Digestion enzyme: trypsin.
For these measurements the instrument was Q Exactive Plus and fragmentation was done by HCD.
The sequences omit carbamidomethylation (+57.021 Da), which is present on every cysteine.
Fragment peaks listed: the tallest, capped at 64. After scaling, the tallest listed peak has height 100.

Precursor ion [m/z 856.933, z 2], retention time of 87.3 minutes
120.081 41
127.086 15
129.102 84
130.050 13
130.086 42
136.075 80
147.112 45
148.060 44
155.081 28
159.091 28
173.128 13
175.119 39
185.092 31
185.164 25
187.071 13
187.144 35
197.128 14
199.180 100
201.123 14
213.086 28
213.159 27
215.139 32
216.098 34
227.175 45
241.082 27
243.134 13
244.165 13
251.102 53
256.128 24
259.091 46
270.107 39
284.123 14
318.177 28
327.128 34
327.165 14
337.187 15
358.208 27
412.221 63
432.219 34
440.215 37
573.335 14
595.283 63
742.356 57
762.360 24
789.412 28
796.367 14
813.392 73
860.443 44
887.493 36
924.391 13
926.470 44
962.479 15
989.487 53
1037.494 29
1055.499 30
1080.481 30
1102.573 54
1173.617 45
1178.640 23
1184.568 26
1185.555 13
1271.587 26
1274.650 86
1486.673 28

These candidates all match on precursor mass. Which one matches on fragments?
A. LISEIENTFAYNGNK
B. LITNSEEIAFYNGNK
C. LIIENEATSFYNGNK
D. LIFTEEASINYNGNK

Best fit: B
In terms of matched b and y ions, the counts are 7 for A, 11 for B, 7 for C and 6 for D.

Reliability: probable, 90%
Peaks accounted for: 199.180 -> a2, 129.102 -> y1-H2O, 136.075 -> imm Y, 813.392 -> y7, 595.283 -> y5, 742.356 -> y6, 227.175 -> b2, 147.112 -> y1, 926.470 -> y8, 130.086 -> y1-NH3, 120.081 -> imm F, 432.219 -> y4, 1037.494 -> y9-H2O, 1486.673 -> y13, 318.177 -> y3, 1271.587 -> y11, 1184.568 -> y10, 796.367 -> y7-NH3
Probable co-eluting peptide: GPDGLTALEATDNQAIK (2+, m/z 857.44): 155.081 -> b2, 270.107 -> b3, 327.128 -> b4, 440.215 -> b5, 573.335 -> y5, 789.412 -> y7, 860.443 -> y8, 989.487 -> y9, 1102.573 -> y10, 1274.650 -> y12